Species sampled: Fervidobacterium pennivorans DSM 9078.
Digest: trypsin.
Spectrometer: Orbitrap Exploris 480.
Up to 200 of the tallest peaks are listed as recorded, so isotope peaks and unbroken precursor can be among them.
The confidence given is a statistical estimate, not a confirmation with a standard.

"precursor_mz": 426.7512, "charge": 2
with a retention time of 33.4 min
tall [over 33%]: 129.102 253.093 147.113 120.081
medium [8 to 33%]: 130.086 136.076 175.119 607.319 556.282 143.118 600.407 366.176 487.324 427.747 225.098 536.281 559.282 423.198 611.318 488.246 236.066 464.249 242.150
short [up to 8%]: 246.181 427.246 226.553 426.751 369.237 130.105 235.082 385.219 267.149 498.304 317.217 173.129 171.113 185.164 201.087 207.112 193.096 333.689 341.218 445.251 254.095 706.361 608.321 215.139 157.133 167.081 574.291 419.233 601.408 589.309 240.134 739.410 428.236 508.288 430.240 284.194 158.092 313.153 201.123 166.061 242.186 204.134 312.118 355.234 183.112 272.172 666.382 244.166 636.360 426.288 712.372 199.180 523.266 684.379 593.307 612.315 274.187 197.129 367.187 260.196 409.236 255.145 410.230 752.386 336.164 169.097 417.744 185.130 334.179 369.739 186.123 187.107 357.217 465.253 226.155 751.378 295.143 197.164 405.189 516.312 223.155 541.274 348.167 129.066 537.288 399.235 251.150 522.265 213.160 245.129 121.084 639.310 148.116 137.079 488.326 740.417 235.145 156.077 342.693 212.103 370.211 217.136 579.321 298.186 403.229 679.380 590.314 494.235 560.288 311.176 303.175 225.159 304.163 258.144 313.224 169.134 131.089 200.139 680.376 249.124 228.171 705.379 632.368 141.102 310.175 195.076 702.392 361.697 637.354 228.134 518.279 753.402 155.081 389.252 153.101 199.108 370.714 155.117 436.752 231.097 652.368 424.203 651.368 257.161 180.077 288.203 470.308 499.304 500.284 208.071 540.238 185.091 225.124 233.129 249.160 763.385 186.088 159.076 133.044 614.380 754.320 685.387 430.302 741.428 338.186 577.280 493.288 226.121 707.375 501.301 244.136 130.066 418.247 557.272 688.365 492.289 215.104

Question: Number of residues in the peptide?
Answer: 8 residues long.

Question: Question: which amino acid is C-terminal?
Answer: Lysine, K.

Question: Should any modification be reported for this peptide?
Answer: The answer is no.

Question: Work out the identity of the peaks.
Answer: 147.113: y(1) +K | 246.181: y(2) +V | 317.217: y(3) +A | 430.302: y(4) +I | 487.324: y(5) +G | 244.166: y(5)++ | 600.407: y(6) +I | 369.237: y(7)++ +H | 253.093: b(2) +DH | 366.176: b(3) +I | 423.198: b(4) +G | 212.103: b(4)++ | 536.281: b(5) +I | 607.319: b(6) +A | 304.163: b(6)++ | 129.102: y(1)-H2O | 130.086: y(1)-NH3 | 228.171: y(2)-H2O | 235.082: b(2)-H2O | 348.167: b(3)-H2O | 405.189: b(4)-H2O | 589.309: b(6)-H2O | 225.098: a(2) | 338.186: a(3) | 508.288: a(5) | 579.321: a(6) | 417.744: precursor-H2O++ | 426.751: precursor++ | 242.150: int(GIA) | 284.194: int(IGI) | 341.218: int(GIAV) | 355.234: int(IGIA) | 130.105: y(1)-H2O isotope | 131.089: y(1)-NH3 isotope | 148.116: y(1) isotope | 254.095: b(2) isotope | 369.739: y(7)++ isotope | 418.247: precursor-H2O++ isotope | 424.203: b(4) isotope | 488.326: y(5) isotope | 537.288: b(5) isotope | 590.314: b(6)-H2O isotope | 601.408: y(6) isotope | 608.321: b(6) isotope

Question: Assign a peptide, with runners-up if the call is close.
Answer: DHIGIAVK
How sure: secure, 99%
Other contenders: none

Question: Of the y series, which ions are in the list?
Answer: y1, y2, y3, y4, y5, y6 and y7.

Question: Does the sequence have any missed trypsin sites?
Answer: None were missed.